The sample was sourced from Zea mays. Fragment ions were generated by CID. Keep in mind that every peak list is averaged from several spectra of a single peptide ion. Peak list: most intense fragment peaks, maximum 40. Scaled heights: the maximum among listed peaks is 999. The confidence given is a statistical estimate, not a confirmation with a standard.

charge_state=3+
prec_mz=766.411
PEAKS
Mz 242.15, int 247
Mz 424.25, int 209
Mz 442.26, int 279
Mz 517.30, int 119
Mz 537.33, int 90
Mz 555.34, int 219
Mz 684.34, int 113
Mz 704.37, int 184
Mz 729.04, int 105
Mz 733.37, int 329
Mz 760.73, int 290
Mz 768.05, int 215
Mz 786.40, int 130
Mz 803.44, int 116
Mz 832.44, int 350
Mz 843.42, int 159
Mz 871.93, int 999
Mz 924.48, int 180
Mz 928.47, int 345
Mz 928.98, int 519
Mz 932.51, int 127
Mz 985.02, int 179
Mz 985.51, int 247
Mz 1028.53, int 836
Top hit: LQSLIGDEKPSPQTVEVIMGR - 90%
Modified residues: none
Bond coverage: 7 of 20
Residues whose order the peaks leave open: L1-Q2, D7-T14, E16-R21
Assigned peaks: 242.15: b2 | 424.25: b4-H2O | 442.26: b4 | 537.33: b5-H2O | 555.34: b5 | 704.37: y6 | 760.73: parent-NH3+++ | 786.40: y7-NH3 | 803.44: y7 | 843.42: y15++ | 871.93: y16++ | 928.47: y17++ | 928.98: y17++ isotope | 985.02: y18++ | 985.51: y18++ isotope | 1028.53: y19++